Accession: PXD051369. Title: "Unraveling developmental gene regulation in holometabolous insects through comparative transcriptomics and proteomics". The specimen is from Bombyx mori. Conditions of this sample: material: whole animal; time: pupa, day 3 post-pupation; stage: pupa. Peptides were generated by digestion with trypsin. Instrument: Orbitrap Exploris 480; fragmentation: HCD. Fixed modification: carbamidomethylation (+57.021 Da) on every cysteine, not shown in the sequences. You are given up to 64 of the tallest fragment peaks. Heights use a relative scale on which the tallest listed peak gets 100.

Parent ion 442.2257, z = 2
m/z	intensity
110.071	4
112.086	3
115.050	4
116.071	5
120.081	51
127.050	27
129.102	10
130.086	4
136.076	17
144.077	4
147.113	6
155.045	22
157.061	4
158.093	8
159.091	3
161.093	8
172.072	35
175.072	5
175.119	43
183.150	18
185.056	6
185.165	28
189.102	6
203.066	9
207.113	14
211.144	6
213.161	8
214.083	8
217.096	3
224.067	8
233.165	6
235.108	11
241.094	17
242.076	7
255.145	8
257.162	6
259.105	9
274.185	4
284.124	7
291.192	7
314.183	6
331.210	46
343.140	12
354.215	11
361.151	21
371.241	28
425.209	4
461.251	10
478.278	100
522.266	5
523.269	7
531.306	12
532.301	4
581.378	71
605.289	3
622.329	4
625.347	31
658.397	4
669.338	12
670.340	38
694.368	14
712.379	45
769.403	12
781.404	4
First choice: GNSFFGVR (99%)
Molecular formula: C40H58N12O11
Monoisotopic mass: 882.4348 Da
Intensity explained: 51%
Bond coverage: 6 of 7
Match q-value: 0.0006
Measured neutral mass: 882.437 Da
Peaks accounted for: [(175.119, "y(1)"), (274.185, "y(2)"), (331.210, "y(3)"), (478.278, "y(4)"), (625.347, "y(5)"), (712.379, "y(6)"), (172.072, "b(2)"), (259.105, "b(3)"), (158.093, "y(1)-NH3"), (257.162, "y(2)-NH3"), (314.183, "y(3)-NH3"), (461.251, "y(4)-NH3"), (694.368, "y(6)-H2O"), (155.045, "b(2)-NH3"), (241.094, "b(3)-H2O"), (242.076, "b(3)-NH3"), (144.077, "a(2)"), (207.113, "int. SF-CO"), (217.096, "int. SF-H2O"), (235.108, "int. SF"), (112.086, "R-NH3 immonium"), (120.081, "F immonium")]